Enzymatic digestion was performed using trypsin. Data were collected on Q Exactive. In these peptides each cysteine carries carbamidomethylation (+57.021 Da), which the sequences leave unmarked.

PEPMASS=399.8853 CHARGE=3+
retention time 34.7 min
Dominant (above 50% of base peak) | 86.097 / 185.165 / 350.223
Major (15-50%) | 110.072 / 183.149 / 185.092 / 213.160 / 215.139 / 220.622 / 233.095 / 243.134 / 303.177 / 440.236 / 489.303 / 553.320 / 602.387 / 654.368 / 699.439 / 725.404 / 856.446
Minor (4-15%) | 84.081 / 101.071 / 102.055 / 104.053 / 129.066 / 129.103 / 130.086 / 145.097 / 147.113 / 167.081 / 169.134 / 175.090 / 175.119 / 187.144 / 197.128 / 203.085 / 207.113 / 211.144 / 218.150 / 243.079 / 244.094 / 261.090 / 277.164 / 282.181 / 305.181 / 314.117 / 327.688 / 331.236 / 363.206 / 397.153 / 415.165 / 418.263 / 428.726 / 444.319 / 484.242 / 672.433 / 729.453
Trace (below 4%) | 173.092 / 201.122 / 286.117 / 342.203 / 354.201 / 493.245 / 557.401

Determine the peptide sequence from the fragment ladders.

With a charge of 3+, the precursor at m/z 399.8853 amounts to 1196.634 Da as a neutral molecule.

y series | from C-terminus | start H2O + H+ (19.018):
y1 175.119: +156.101 = R
y ion 303.177: +128.058 = possibly Q, or A + G (order not shown)
y ion 440.236: +137.059 = H
y ion 553.320: +113.084 = L/I
y ion 654.368: +101.048 = T
y ion 725.404: +71.036 = A
y ion 856.446: +131.042 = M
From the end of the y ladder to the whole peptide (MH+): 341.20 = a gap that this step does not resolve

b series | from N-terminus | start H+ (1.007):
b2 213.160: +212.153 = possibly L/I + V (order not shown)
b3 342.203: +129.043 = E

From these steps alone: (212.153 Da)EMATLH(128.058 Da)R. L is written for L/I.

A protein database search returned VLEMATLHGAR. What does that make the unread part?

- VL: calculated 212.152, observed 212.153
- GA: calculated 128.059, observed 128.058
Calculated mass 1196.634 Da; observed 1196.634 Da.

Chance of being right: 99%
Assignments:
  86.097 immonium L/I
  102.055 immonium E
  104.053 immonium M
  110.072 immonium H
  145.097 internal AT-CO
  173.092 internal AT
  175.090 internal MA-CO
  175.119 y1
  185.165 a2
  187.144 internal TL-CO
  197.128 internal TL-H2O
  203.085 internal MA
  213.160 b2
  215.139 internal TL
  220.622 y4++
  233.095 internal EM-CO
  243.079 internal EM-H2O
  243.134 internal LE
  261.090 internal EM
  277.164 y5++
  303.177 y3
  327.688 y6++
  342.203 b3
  354.201 y7-H2O++
  363.206 y7++
  428.726 y8++
  440.236 y4
  484.242 y9-H2O++
  493.245 y9++
  553.320 y5
  654.368 y6
  725.404 y7
  856.446 y8
Likely co-fragmented peptide: AGDLILAK (2+, m/z 400.75): b2 129.066, y1 147.113, y2 218.150, b3 244.094, y3 331.236, y4 444.319, y5 557.401, y6 672.433, y7 729.453